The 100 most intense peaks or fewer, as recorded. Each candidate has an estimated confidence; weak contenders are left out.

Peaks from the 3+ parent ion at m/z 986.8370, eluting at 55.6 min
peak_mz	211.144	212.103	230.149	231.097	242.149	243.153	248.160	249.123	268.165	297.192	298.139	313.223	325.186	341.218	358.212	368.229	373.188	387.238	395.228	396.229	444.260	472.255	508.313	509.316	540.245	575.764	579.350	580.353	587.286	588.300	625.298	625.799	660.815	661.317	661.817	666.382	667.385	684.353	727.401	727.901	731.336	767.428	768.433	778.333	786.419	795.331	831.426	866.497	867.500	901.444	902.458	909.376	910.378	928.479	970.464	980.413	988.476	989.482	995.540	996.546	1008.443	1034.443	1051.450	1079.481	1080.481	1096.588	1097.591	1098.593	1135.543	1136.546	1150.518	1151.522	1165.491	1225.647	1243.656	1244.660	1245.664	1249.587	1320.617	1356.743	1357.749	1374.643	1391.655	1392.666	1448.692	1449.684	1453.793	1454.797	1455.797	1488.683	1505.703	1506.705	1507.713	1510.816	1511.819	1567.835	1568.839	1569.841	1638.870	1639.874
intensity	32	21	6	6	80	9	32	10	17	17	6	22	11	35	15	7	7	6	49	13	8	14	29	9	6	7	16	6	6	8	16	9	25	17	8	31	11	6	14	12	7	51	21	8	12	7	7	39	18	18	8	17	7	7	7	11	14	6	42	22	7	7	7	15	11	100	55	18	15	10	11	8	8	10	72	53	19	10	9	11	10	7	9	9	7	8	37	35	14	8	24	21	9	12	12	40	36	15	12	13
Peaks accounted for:
* 211.144 = internal PL
* 212.103 = internal GGP
* 230.149 = y2-H2O
* 231.097 = internal TE
* 242.149 = b3
* 243.153 = b3 M+1
* 248.160 = y2
* 249.123 = internal FT
* 268.165 = internal GPL
* 313.223 = a4
* 325.186 = internal GGPL
* 341.218 = b4
* 358.212 = internal PLF
* 395.228 = y3
* 396.229 = y3 M+1
* 444.260 = a5
* 472.255 = b5
* 508.313 = y4
* 509.316 = y4 M+1
* 579.350 = y5
* 580.353 = y5 M+1
* 587.286 = b6
* 588.300 = internal PLFTE
* 625.298 = b12^2
* 625.799 = b12^2 M+1
* 660.815 = b13^2
* 661.317 = b13^2 M+1
* 661.817 = b13^2 M+2
* 666.382 = y6
* 667.385 = y6 M+1
* 727.401 = y13^2
* 727.901 = y13^2 M+1
* 767.428 = y7
* 768.433 = y7 M+1
* 786.419 = b8
* 866.497 = y8
* 867.500 = y8 M+1
* 901.444 = b9
* 970.464 = b10-H2O
* 988.476 = b10
* 989.482 = b10 M+1
* 995.540 = y9
* 996.546 = y9 M+1
* 1096.588 = y10
* 1097.591 = y10 M+1
* 1098.593 = y10 M+2
* 1135.543 = b11
* 1136.546 = b11 M+1
* 1225.647 = y11-H2O
* 1243.656 = y11
* 1244.660 = y11 M+1
* 1245.664 = y11 M+2
* 1249.587 = b12
* 1320.617 = b13
* 1356.743 = y12
* 1357.749 = y12 M+1
* 1374.643 = b14-NH3
* 1391.655 = b14
* 1392.666 = b14 M+1
* 1448.692 = b15
* 1449.684 = b15 M+1
* 1453.793 = y13
* 1454.797 = y13 M+1
* 1455.797 = y13 M+2
* 1488.683 = b16-NH3
* 1505.703 = b16
* 1506.705 = b16 M+1
* 1507.713 = b16 M+2
* 1510.816 = y14
* 1511.819 = y14 M+1
* 1567.835 = y15
* 1568.839 = y15 M+1
* 1569.841 = y15 M+2
* 1638.870 = y16
* 1639.874 = y16 M+1
Call: AVAVMDKADSFNAAGGPLFTEVTSALFTK
Confidence: near certain
PTMs: none
Formula: C133H208N32O42S
Mass error: +1.6 ppm
Intensity explained: 88%
Bond coverage: 24 of 28
Source protein: Pyruvate flavodoxin/ferredoxin oxidoreductase domain protein (Cthe_2392, A3DI15)
Precursor neutral mass: 2957.489 Da
Residues the ladder does not order: A1-A3, K7-A8, T28-K29

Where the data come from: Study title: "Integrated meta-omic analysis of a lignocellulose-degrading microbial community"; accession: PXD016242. Experimental condition: organism: SEM1b microbial consortium (Ruminiclostridium thermocellum, Coprothermobacter proteolyticus, Methanothermobacter thermautotrophicus and others); material: cells from culture; medium: spruce cellulose medium; time: 13 h. Digestion: trypsin. These are HCD spectra acquired on Q Exactive.